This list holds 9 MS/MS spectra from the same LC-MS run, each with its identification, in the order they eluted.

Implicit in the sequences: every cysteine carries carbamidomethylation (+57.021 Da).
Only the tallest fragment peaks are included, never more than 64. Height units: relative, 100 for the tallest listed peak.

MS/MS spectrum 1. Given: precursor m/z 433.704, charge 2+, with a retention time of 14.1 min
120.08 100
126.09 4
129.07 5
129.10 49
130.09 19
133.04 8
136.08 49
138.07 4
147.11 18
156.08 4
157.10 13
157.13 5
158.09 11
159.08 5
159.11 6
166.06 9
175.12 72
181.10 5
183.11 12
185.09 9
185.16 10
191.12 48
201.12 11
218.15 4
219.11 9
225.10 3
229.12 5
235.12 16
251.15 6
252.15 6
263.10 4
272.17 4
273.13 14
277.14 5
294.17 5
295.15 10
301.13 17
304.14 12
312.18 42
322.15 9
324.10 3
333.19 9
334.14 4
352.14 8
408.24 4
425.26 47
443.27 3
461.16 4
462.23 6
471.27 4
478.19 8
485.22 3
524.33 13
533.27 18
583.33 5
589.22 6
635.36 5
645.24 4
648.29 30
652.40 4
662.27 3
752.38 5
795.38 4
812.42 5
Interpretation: AFDAETGR
Assignment confidence: 95%
Residues whose order the peaks leave open: A1-F2, T6-G7
Assigned peaks: 120.08 -> immonium F; 158.09 -> y_1-NH3; 175.12 -> y_1; 191.12 -> a_2; 219.11 -> b_2; 333.19 -> y_3; 334.14 -> b_3; 462.23 -> y_4; 533.27 -> y_5; 648.29 -> y_6
Looks chimeric with: SPHYCQVIHR, 3+, precursor 432.88. Ions: 185.09 -> b_2; 312.18 -> y_2; 322.15 -> b_3; 425.26 -> y_3; 485.22 -> b_4; 524.33 -> y_4; 645.24 -> b_5; 812.42 -> y_6

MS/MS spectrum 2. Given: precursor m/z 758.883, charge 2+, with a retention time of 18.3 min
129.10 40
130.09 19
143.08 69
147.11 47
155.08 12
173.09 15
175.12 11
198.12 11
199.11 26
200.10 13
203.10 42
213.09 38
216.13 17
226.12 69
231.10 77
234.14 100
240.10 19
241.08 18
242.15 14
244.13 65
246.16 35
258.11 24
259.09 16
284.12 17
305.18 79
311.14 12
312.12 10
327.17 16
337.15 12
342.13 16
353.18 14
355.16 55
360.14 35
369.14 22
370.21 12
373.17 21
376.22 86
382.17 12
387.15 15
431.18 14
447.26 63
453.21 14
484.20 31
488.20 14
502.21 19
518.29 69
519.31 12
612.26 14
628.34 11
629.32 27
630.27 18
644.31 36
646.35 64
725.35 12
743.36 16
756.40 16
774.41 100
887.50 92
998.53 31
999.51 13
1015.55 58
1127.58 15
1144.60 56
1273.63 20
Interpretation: AATEEQLQQAAAASK
Assignment confidence: 99%
Residues whose order the peaks leave open: none
Assigned peaks: 129.10 -> y_1-H2O; 130.09 -> y_1-NH3; 143.08 -> b_2; 147.11 -> y_1; 155.08 -> internal AT-H2O; 173.09 -> internal AT; 200.10 -> internal QA; 203.10 -> internal TE-CO; 213.09 -> internal TE-H2O; 216.13 -> a_3; 226.12 -> b_3-H2O; 231.10 -> internal TE; 234.14 -> y_2; 240.10 -> internal EQ-H2O; 241.08 -> internal EE-H2O; 242.15 -> internal QL; 244.13 -> b_3; 258.11 -> internal EQ; 259.09 -> internal EE; 305.18 -> y_3; 342.13 -> internal TEE-H2O; 355.16 -> b_4-H2O; 360.14 -> internal TEE; 369.14 -> internal EEQ-H2O; 370.21 -> internal QLQ; 373.17 -> b_4; 376.22 -> y_4; 387.15 -> internal EEQ; 431.18 -> internal ATEE; 447.26 -> y_5; 484.20 -> b_5-H2O; 488.20 -> internal TEEQ; 502.21 -> b_5; 518.29 -> y_6; 612.26 -> b_6-H2O; 628.34 -> y_7-H2O; 629.32 -> y_7-NH3; 646.35 -> y_7; 725.35 -> b_7-H2O; 743.36 -> b_7; 756.40 -> y_8-H2O; 774.41 -> y_8; 887.50 -> y_9; 998.53 -> y_10-NH3; 1015.55 -> y_10; 1127.58 -> y_11-NH3; 1144.60 -> y_11; 1273.63 -> y_12

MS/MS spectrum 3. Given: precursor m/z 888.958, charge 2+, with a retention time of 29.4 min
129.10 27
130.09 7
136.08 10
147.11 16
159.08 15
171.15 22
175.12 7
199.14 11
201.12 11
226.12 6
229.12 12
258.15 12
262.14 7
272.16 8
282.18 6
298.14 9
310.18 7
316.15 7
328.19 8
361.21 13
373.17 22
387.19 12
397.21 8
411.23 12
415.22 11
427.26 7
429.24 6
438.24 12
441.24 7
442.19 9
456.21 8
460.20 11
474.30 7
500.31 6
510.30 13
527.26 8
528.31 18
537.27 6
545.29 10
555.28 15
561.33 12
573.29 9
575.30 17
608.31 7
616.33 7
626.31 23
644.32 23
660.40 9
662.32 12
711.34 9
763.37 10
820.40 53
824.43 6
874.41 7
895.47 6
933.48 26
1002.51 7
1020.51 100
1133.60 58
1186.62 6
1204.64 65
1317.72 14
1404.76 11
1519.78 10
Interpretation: TGLDSLAVSIGTAHGSYK
Assignment confidence: 99%
Residues whose order the peaks leave open: T1-G2, S5-V8, H14-G15
Assigned peaks: 129.10 -> y_1-H2O; 130.09 -> y_1-NH3; 136.08 -> immonium Y; 147.11 -> y_1; 159.08 -> b_2; 258.15 -> internal AVS; 272.16 -> b_3; 298.14 -> internal LDS-H2O; 310.18 -> y_2; 316.15 -> internal LDS; 373.17 -> internal GLDS; 387.19 -> b_4; 397.21 -> y_3; 456.21 -> b_5-H2O; 662.32 -> y_6; 763.37 -> y_7; 820.40 -> y_8; 933.48 -> y_9; 1002.51 -> y_10-H2O; 1020.51 -> y_10; 1186.62 -> b_13

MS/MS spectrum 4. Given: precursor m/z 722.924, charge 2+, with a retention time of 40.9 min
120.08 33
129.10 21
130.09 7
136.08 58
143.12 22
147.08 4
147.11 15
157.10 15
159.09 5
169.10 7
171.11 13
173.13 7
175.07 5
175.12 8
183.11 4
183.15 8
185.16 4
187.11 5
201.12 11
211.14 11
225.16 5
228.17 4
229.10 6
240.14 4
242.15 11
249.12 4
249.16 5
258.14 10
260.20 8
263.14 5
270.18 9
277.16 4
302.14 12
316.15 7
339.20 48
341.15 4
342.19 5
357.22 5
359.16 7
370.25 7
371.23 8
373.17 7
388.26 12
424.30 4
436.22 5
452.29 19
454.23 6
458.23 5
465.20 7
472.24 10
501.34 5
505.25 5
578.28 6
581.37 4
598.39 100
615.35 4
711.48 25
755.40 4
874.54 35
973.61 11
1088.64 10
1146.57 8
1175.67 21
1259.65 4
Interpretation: VGISDVYLPLQIK
Assignment confidence: 99%
Residues whose order the peaks leave open: V1-G2
Assigned peaks: 129.10 -> a_2; 130.09 -> y_1-NH3; 136.08 -> immonium Y; 143.12 -> internal GI-CO; 147.11 -> y_1; 157.10 -> b_2; 171.11 -> internal GI; 173.13 -> internal IS-CO; 183.11 -> internal IS-H2O; 183.15 -> internal LP-CO; 201.12 -> internal IS; 211.14 -> internal LP; 240.14 -> internal GIS-H2O; 242.15 -> internal LQ; 249.16 -> internal YL-CO; 258.14 -> internal GIS; 260.20 -> y_2; 263.14 -> internal VY; 270.18 -> b_3; 277.16 -> internal YL; 302.14 -> internal SDV; 316.15 -> internal ISD; 339.20 -> b_4-H2O; 357.22 -> b_4; 370.25 -> y_3-H2O; 373.17 -> internal GISD; 388.26 -> y_3; 452.29 -> internal LPLQ; 454.23 -> b_5-H2O; 465.20 -> internal SDVY; 472.24 -> b_5; 501.34 -> y_4; 581.37 -> y_5-NH3; 598.39 -> y_5; 711.48 -> y_6; 874.54 -> y_7; 973.61 -> y_8; 1088.64 -> y_9; 1175.67 -> y_10
Looks chimeric with: SSYDNPMLIYEVHLGSWR, 3+, precursor 723.01. Ions: 175.07 -> b_2; 175.12 -> y_1; 505.25 -> y_4; 755.40 -> y_6; 1146.57 -> y_9; 1259.65 -> y_10

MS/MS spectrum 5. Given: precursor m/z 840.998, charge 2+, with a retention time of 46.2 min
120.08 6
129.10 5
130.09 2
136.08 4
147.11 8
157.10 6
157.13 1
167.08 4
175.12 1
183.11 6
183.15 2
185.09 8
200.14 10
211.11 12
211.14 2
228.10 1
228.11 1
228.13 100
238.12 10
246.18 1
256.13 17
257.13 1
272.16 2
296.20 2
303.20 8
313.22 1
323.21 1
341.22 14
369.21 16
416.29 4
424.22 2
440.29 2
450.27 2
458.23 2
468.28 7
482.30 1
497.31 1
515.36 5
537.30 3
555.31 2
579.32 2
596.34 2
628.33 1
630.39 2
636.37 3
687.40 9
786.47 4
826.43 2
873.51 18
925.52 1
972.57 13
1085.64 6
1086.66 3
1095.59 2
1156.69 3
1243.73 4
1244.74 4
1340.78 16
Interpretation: LNIPSALVSVGDVIGVK
Assignment confidence: 99%
Residues whose order the peaks leave open: L1-N2
Assigned peaks: 129.10 -> y_1-H2O; 130.09 -> y_1-NH3; 147.11 -> y_1; 157.10 -> internal VG; 167.08 -> internal PS-H2O; 183.15 -> internal IP-CO; 185.09 -> internal PS; 200.14 -> a_2; 211.11 -> b_2-NH3; 211.14 -> internal IP; 228.13 -> b_2; 238.12 -> internal PSA-H2O; 246.18 -> y_2; 256.13 -> internal PSA; 272.16 -> internal SAL; 303.20 -> y_3; 313.22 -> a_3; 323.21 -> b_3-H2O; 341.22 -> b_3; 369.21 -> internal IPSA; 416.29 -> y_4; 468.28 -> internal PSALV; 515.36 -> y_5; 555.31 -> internal PSALVS; 579.32 -> b_6-NH3; 596.34 -> b_6; 630.39 -> y_6; 687.40 -> y_7; 786.47 -> y_8; 873.51 -> y_9; 972.57 -> y_10; 1085.64 -> y_11; 1156.69 -> y_12; 1243.73 -> y_13; 1244.74 -> y_13 iso1; 1340.78 -> y_14

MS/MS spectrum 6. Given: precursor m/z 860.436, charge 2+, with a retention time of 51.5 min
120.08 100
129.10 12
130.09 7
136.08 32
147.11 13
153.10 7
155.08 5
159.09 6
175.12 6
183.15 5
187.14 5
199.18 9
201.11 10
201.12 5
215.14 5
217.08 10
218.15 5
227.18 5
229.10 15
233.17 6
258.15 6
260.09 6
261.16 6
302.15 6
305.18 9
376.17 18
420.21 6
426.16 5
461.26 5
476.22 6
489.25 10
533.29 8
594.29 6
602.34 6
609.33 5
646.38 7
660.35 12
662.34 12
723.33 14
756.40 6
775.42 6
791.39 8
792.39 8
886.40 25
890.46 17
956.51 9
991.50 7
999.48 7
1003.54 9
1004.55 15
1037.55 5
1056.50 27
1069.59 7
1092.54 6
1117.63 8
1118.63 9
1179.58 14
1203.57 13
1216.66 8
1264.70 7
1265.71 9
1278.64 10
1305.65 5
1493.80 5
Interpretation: MSDGLFLSIFYDIAK
Assignment confidence: 99%
Residues whose order the peaks leave open: M1-L5, S8-I9, Y11-I13
Assigned peaks: 120.08 -> immonium F; 129.10 -> y_1-H2O; 130.09 -> y_1-NH3; 136.08 -> immonium Y; 147.11 -> y_1; 201.12 -> y_2-NH3; 218.15 -> y_2; 260.09 -> internal SDG; 426.16 -> internal FYD; 609.33 -> y_5; 756.40 -> y_6; 956.51 -> y_8; 1069.59 -> y_9; 1216.66 -> y_10

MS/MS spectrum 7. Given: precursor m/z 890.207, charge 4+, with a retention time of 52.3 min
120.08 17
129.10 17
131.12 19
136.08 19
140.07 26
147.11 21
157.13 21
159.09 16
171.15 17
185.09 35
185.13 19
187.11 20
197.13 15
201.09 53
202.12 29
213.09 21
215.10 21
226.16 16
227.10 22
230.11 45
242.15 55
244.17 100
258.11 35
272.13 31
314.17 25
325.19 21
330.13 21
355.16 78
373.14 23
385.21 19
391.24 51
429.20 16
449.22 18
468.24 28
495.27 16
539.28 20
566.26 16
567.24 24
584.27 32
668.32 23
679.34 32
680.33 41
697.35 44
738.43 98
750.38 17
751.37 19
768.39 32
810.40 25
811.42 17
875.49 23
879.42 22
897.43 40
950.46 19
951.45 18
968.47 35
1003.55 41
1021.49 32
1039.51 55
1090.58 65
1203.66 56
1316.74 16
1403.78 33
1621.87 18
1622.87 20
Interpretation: QTPEQIAEAALQEDVDVVAM[Oxidation]SILSGAHPHLFPK
Assignment confidence: 90%
Not ruled out: QTPEQIAEAALQEDVNVVAM[Oxidation]SILSGAHPHLFPK with an M+1 precursor, probability 5%
Residues whose order the peaks leave open: Q1-T2, P3-Q5, L11-M20, G25-A26, P28-L30
Assigned peaks, assuming the first: 120.08 -> immonium F; 129.10 -> y_1-H2O; 147.11 -> y_1; 157.13 -> internal IA-CO; 185.13 -> internal IA; 187.11 -> internal DV-CO; 201.09 -> internal AE; 202.12 -> a_2; 213.09 -> b_2-NH3; 215.10 -> internal DV; 226.16 -> y_2-H2O; 227.10 -> internal PE; 230.11 -> b_2; 242.15 -> internal QI; 244.17 -> y_2; 258.11 -> internal EQ; 272.13 -> internal AEA; 314.17 -> internal IAE; 330.13 -> internal DVD; 355.16 -> internal PEQ; 373.14 -> internal QED; 385.21 -> internal IAEA; 391.24 -> y_3; 429.20 -> internal DVDV; 468.24 -> internal PEQI; 495.27 -> internal PHLF; 539.28 -> internal PEQIA; 566.26 -> b_5-H2O; 567.24 -> b_5-NH3; 584.27 -> b_5; 668.32 -> internal PEQIAE; 679.34 -> b_6-H2O; 680.33 -> b_6-NH3; 697.35 -> b_6; 738.43 -> y_6; 750.38 -> b_7-H2O; 751.37 -> b_7-NH3; 768.39 -> b_7; 875.49 -> y_7; 879.42 -> b_8-H2O; 897.43 -> b_8; 950.46 -> b_9-H2O; 968.47 -> b_9; 1003.55 -> y_9; 1021.49 -> b_10-H2O; 1039.51 -> b_10; 1090.58 -> y_10; 1203.66 -> y_11; 1316.74 -> y_12; 1403.78 -> y_13

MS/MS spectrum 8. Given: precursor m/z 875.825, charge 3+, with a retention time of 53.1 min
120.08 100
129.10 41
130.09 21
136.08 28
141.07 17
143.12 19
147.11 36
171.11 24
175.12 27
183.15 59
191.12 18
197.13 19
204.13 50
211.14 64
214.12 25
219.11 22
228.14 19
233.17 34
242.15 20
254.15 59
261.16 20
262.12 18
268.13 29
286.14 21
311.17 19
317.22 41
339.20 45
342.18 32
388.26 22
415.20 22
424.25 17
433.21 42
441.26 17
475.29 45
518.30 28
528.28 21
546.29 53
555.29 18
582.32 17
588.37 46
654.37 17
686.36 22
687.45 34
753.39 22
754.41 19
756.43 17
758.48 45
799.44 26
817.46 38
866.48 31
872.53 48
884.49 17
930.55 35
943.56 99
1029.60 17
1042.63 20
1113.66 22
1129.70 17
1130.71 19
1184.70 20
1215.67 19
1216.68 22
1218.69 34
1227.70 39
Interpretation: GTIPSTFLPLQSGVGNIANAVLSALGK
Assignment confidence: 90%
Residues whose order the peaks leave open: G1-V14, G15-I17, A20-V21
Assigned peaks: 120.08 -> immonium F; 129.10 -> y_1-H2O; 130.09 -> y_1-NH3; 141.07 -> b_2-H2O; 147.11 -> y_1; 204.13 -> y_2; 214.12 -> internal GVG; 242.15 -> internal ALG; 254.15 -> b_3-H2O; 268.13 -> internal PST-H2O; 286.14 -> internal PST; 317.22 -> y_3; 339.20 -> internal PLQ; 388.26 -> y_4; 433.21 -> internal PSTF; 475.29 -> y_5; 546.29 -> internal PSTFL; 582.32 -> internal PLQSGV; 588.37 -> y_6; 686.36 -> b_7-H2O; 758.48 -> y_8; 799.44 -> b_8-H2O; 872.53 -> y_9; 943.56 -> y_10; 1227.70 -> y_13

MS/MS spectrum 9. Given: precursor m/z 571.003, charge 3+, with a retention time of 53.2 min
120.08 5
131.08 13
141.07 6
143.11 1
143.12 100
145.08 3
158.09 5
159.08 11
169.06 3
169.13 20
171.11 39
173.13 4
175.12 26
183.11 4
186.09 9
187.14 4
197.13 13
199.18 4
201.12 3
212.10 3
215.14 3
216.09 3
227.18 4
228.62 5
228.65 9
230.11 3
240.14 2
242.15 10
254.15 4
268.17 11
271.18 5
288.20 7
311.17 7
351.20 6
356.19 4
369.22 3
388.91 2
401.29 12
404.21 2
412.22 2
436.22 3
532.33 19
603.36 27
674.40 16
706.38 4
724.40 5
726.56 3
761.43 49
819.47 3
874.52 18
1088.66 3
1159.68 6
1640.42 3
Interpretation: GIANPVATILSAAMLLR
Assignment confidence: 99%
Residues whose order the peaks leave open: G1-I2, P5-V6
Assigned peaks: 131.08 -> internal SA-CO; 141.07 -> internal SA-H2O; 143.12 -> a_2; 158.09 -> y_1-NH3; 159.08 -> internal SA; 169.13 -> internal PV-CO; 171.11 -> b_2; 173.13 -> internal LS-CO; 175.12 -> y_1; 183.11 -> internal LS-H2O; 186.09 -> internal AN; 187.14 -> internal TI-CO; 197.13 -> internal PV; 199.18 -> internal IL-CO; 201.12 -> internal LS; 212.10 -> internal NP; 215.14 -> internal TI; 227.18 -> internal IL; 230.11 -> internal SAA; 242.15 -> b_3; 268.17 -> internal PVA; 271.18 -> y_2-NH3; 288.20 -> y_2; 311.17 -> internal NPV; 356.19 -> b_4; 401.29 -> y_3; 436.22 -> b_5-NH3; 532.33 -> y_4; 603.36 -> y_5; 674.40 -> y_6; 706.38 -> b_8-H2O; 724.40 -> b_8; 761.43 -> y_7; 819.47 -> b_9-H2O; 874.52 -> y_8; 1088.66 -> y_10; 1159.68 -> y_11

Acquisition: Proteins were cut into peptides with trypsin. The instrument in this experiment was Q Exactive HF; ions were fragmented by HCD.